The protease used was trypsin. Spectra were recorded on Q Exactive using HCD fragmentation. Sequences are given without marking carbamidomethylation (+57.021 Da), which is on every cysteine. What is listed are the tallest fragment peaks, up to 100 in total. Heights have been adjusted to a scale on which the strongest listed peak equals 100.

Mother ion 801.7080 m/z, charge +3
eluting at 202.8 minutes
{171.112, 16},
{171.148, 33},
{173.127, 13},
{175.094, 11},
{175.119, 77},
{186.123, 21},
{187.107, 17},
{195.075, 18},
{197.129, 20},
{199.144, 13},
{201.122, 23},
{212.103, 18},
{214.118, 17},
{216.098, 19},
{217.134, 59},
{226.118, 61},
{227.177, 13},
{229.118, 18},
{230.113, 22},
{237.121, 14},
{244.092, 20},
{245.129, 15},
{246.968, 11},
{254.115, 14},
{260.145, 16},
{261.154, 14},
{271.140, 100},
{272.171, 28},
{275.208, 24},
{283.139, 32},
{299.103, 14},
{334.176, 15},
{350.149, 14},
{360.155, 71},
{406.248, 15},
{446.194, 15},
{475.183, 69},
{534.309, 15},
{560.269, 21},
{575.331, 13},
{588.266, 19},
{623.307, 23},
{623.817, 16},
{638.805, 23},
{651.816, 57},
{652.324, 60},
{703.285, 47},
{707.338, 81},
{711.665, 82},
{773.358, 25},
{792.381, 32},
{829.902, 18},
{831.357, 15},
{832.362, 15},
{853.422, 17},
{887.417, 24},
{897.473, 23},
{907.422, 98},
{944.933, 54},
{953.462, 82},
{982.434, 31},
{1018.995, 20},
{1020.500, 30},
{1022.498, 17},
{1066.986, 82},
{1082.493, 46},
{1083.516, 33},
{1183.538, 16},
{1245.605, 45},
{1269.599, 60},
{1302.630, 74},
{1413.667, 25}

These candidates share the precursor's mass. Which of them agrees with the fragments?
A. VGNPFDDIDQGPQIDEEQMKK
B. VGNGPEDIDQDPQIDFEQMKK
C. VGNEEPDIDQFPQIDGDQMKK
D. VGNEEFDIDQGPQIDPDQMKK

Answer: A, VGNPFDDIDQGPQIDEEQMKK.

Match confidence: 99%
Fragment ions: 271.140 [b3], 907.422 [y7], 711.665 [y18 3+], 1066.986 [y18 2+], 707.338 [y12-NH3 2+], 1302.630 [y11], 360.155 [int PFD], 475.183 [int PFDD], 652.324 [y11 2+ 13C], 651.816 [y11 2+], 944.933 [y16 2+], 1245.605 [y10], 792.381 [y6], 283.139 [int QGP], 1020.500 [y8], 1413.667 [y12-NH3], 773.358 [y13 2+], 887.417 [y15 2+], 275.208 [y2], 623.307 [y10 2+], 588.266 [int PFDDI], 829.902 [y14 2+], 534.309 [y4], 406.248 [y3], 254.115 [b3-NH3]